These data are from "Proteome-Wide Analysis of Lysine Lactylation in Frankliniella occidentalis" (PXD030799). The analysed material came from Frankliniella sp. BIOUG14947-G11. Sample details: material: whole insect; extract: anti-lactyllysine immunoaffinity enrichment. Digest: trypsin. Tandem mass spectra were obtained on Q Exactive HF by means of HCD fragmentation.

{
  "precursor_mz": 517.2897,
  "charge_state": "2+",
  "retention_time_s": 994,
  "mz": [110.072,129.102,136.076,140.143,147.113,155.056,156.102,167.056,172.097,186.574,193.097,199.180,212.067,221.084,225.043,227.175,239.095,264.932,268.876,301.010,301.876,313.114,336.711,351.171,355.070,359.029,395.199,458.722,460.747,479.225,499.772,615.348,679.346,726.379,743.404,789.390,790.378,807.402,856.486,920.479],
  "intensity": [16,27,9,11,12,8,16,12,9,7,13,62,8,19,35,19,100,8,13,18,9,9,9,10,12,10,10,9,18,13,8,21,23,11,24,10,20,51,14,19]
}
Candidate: ILQK(lac)QGM(ox)K
Conf.: very likely
Alternatives: n/a
Molecular formula: C44H80N12O14S
Backbone bonds with an ion: 6 of 7
Neutral mass: 1032.565 Da
Peaks accounted for: {"y1-H2O": 129.102, "y1": 147.113, "a2": 199.180, "b2": 227.175, "y3": 351.171, "y7^2": 460.747, "y4": 479.225, "y5-CH4SO": 615.348, "y5": 679.346, "y6-CH4SO": 743.404, "y6-NH3": 790.378, "y6": 807.402, "y7-CH4SO": 856.486, "y7": 920.479}